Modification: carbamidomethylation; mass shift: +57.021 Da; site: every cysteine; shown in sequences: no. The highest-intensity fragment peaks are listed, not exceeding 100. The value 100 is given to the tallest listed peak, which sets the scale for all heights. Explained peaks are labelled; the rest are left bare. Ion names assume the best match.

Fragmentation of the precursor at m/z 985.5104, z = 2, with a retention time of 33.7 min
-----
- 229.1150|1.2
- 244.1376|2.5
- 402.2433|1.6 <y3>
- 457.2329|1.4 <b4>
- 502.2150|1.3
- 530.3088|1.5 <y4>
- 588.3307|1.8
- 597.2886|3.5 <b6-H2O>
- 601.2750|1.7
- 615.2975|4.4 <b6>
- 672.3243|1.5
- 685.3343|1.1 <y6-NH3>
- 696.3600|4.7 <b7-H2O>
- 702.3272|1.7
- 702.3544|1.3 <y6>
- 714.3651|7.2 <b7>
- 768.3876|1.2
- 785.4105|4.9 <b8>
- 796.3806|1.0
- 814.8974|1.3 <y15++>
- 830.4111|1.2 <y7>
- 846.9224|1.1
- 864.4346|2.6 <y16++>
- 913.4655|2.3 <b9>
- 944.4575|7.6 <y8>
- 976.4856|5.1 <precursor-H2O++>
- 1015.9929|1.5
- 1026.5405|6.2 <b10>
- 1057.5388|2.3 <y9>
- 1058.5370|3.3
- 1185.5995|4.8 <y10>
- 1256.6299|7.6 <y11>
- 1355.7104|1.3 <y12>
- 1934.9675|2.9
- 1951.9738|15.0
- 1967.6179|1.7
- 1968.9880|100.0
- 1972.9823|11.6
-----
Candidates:
  LEVDGTVAQINQDGQLNR	0.90
Chemical formula: C81H136N26O31
Calculated monoisotopic mass: 1968.9865 Da
Error: +10.0 ppm
Explained intensity: 33%
Backbone bonds with an ion: 12 of 17
Specificity: one end was not made by the enzyme

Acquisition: Organism of origin: Caulobacter vibrioides NA1000. Conditions of this sample: strain: NA1000; material: whole cells. Digestion enzyme: trypsin. The mass spectrometer was timsTOF Pro.